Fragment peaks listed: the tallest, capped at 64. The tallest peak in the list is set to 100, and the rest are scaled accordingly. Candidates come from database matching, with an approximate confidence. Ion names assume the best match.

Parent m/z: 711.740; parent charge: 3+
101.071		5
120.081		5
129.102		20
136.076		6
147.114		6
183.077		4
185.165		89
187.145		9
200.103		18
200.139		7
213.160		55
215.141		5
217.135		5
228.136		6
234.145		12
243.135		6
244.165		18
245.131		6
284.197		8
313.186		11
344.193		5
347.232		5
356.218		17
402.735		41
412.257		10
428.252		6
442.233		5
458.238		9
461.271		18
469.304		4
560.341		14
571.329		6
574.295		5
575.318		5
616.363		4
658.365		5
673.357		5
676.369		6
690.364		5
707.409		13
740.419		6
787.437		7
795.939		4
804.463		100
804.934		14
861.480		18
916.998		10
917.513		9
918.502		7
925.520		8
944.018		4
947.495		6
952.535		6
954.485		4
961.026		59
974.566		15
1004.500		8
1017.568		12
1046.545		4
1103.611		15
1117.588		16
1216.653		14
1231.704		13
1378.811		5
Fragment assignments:
101.071	immonium Q
120.081	immonium F
129.102	y1-H2O
147.114	y1
185.165	a2
200.103	int. AQ
200.139	int. NL-CO
213.160	b2
215.141	int. IE-CO
217.135	int. PF-CO
228.136	int. NL
234.145	y2
243.135	int. IE
245.131	int. PF
284.197	b3
313.186	int. LAQ
347.232	y3
402.735	y7^2+
412.257	b4
428.252	int. KEGI
442.233	int. AQIE
458.238	int. PFVN
461.271	y4
560.341	y5
616.363	y11^2+
707.409	y6
740.419	y13^2+
787.437	b14^2+
795.939	y14-H2O^2+
804.463	y7
804.934	y14^2+
861.480	y15^2+
916.998	y16-NH3^2+
961.026	y17^2+
974.566	y9
1017.568	y18^2+
1103.611	y10
1216.653	b11
1231.704	y11
Likeliest peptide: VLAQIETFKEGIPFVNLSK - firm, 99%
Modified residues: none | Share of listed intensity explained: 79% | Bonds covered: 17 of 18 | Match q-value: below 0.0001 | Residues whose order the peaks leave open: T7-F8

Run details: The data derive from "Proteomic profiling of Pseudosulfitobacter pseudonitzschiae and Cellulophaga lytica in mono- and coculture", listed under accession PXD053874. The study covers Cellulophaga lytica and Pseudosulfitobacter pseudonitzschiae. Sample conditions: material: cells from agar colonies; medium: RMAR agar (1.2% agar). Proteolysis: trypsin. Recorded with HCD fragmentation (instrument: Orbitrap Exploris 480).